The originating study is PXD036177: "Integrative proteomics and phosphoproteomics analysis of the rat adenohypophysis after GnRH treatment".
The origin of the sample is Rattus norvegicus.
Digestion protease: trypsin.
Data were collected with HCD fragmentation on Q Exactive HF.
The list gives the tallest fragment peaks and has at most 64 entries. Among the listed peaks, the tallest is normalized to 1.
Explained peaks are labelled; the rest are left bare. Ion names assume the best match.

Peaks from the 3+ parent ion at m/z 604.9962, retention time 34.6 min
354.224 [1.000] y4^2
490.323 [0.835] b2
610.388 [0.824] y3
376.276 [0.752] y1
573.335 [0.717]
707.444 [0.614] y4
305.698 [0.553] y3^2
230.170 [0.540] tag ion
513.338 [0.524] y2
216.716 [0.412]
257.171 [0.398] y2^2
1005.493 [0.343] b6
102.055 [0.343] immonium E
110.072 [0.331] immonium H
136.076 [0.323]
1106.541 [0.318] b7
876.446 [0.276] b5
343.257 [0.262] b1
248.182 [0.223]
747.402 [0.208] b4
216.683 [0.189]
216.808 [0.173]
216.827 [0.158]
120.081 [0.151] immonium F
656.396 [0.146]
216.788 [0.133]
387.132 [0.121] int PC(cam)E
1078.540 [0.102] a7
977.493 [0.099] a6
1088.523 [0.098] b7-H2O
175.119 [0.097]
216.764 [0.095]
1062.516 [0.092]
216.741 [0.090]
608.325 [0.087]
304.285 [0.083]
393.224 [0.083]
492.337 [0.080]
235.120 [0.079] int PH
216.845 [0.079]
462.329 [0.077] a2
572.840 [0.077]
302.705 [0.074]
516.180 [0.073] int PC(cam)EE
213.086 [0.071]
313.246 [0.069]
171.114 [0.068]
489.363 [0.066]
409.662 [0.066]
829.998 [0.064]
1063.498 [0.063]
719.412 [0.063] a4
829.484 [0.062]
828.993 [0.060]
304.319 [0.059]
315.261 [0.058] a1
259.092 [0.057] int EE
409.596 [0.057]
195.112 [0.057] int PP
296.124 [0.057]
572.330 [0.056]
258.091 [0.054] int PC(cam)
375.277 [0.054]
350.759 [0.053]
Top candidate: (tmt)-LFPC(cam)EETPPHK(tmt)
ID confidence: 99%
Other contenders: none close
Chemical formula: C77[13C]8H131N17[15N]2O22S
Calculated mass: 1811.9646 Da
Error: +1.2 ppm
Protein match: BAG family molecular chaperone regulator 5 (Bag5, Q5QJC9)
Protein's organism: Rattus norvegicus
Neutral mass: 1811.967 Da
Residues the ladder does not order: P3-C4